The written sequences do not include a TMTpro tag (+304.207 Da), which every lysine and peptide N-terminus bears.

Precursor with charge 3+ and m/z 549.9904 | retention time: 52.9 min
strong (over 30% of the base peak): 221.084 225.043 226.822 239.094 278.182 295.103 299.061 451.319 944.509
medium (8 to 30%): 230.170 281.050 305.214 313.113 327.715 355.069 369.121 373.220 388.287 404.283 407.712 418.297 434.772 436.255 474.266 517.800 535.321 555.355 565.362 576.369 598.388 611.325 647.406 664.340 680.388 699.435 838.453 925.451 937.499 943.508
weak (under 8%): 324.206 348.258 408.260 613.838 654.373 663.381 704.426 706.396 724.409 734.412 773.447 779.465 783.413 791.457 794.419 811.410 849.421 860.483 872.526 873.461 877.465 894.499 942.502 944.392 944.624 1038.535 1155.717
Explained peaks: 451.319 [y1], 576.369 [b3], 305.214 [whole tag], 598.388 [y2], 699.435 [y3], 647.406 [b4], 704.426 [b5], 791.457 [b6], 860.483 [b7-H2O], 773.447 [b6-H2O]
Best match: TVAAGSSATFK
Est. probability: 0.90
Alternative assignments: none found
Bond coverage: 7 of 10
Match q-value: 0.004
From protein: Molybdopterin oxidoreductase, iron-sulfur binding subunit (hmoA, Q6MML9)
Protein positions: 717-727
Protein's organism: Bdellovibrio bacteriovorus
Observed mass: 1646.949 Da
Probably co-isolated: MNNFNLHTPTR, 3+, precursor 550.29. Ions: 373.220 [y3], 474.266 [y4], 611.325 [y5], 664.340 [b3], 724.409 [y6], 811.410 [b4], 838.453 [y7], 925.451 [b5], 1038.535 [b6]

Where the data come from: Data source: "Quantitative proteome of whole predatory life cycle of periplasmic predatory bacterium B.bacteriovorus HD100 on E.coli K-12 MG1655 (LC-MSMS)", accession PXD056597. Organism(s): Bdellovibrio bacteriovorus HD100. Sample conditions: strain: HD100 and K-12 MG1655; material: cell pellet; genotype: wild type; medium: Ca/HEPES buffer. Digestion protease: trypsin. Mass spectrometer: Orbitrap Fusion Lumos.